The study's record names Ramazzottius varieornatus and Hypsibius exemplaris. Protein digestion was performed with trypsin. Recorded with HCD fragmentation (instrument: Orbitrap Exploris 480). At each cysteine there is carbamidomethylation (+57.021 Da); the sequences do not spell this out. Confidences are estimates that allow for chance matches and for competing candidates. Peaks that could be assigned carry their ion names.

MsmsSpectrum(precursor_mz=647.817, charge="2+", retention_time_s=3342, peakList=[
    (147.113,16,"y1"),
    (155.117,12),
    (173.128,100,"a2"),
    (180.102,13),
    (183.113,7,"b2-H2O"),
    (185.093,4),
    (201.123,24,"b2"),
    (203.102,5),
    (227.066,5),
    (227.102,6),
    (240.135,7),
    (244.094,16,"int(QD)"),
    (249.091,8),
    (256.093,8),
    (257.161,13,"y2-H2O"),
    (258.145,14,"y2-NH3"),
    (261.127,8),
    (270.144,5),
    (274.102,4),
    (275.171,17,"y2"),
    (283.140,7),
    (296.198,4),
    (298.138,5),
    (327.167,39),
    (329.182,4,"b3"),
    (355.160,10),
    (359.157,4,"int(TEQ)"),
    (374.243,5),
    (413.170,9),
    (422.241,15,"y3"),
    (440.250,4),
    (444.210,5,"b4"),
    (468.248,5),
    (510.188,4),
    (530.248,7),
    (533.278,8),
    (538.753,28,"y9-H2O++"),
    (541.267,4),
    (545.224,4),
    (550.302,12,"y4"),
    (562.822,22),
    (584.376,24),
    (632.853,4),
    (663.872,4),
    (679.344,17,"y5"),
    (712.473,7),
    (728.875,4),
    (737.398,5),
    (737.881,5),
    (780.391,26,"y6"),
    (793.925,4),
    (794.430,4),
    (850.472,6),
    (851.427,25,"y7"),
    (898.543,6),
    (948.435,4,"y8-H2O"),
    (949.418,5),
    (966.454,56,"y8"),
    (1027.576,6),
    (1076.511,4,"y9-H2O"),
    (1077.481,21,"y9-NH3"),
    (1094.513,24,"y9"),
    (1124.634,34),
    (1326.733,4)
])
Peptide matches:
1) SLQDATEQFQK [0.99]
Modifications: none | Chemical formula: C55H87N15O21 | Monoisotopic mass: 1293.6201 Da | Cleavages seen: 9 of 10 | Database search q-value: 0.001 | Protein's organism: Ramazzottius varieornatus | Neutral mass: 1293.619 Da